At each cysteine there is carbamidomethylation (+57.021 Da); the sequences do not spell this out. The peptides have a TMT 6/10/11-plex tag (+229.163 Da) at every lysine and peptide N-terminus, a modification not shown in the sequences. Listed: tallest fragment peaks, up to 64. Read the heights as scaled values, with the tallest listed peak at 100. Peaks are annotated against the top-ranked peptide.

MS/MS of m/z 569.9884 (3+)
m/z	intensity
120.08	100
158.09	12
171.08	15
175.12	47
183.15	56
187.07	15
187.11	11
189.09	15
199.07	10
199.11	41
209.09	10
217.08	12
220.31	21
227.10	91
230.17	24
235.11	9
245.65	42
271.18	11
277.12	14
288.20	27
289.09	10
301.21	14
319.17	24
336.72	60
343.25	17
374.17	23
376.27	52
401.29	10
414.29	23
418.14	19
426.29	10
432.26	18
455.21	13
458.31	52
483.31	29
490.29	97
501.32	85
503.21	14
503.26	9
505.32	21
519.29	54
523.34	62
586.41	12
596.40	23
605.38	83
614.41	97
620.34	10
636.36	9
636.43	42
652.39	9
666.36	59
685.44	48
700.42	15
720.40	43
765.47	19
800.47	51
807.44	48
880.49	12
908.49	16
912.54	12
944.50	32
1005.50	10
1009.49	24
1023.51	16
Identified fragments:
y1 +R 175.12
y2 +L 288.20
y3 +I 401.29
y4 +G 458.31
y5 +F 605.38
y6 +D 720.40
y7 +S 807.44
y8 +T 908.49
y9 +D 1023.51
b1 +A 301.21
b2 +L 414.29
b3 +S 501.32
b4 +L 614.41
b5 +A 685.44
b6 +D 800.47
y1-NH3 158.09
y2-NH3 271.18
y9-H2O 1005.50
y9-H2O++ 503.26
b3-H2O 483.31
b4-H2O 596.40
a4 586.41
TS-H2O internal 171.08
AD internal 187.07
TS internal 189.09
DT-H2O internal 199.07
DT internal 217.08
imm F 120.08
intact tag 230.17
Rank 1: ALSLADTSDFGILR [99%]
Calculated monoisotopic mass: 1706.9406 Da
Precursor mass error: +1.6 ppm
Bond coverage: 13 of 13
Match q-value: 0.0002
From protein: ACT domain-containing protein (DQK91_07130, A0A6P1ZK42)
Residues: 33-46
Measured neutral mass: 1706.943 Da

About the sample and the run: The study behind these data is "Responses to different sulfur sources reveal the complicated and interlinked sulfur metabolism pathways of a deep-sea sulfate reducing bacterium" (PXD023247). Derived from Oceanidesulfovibrio marinus. Sample conditions: run type: fraction series; strain: CS1; material: cells. Proteolysis was carried out with trypsin. Setup: Q Exactive Plus, HCD.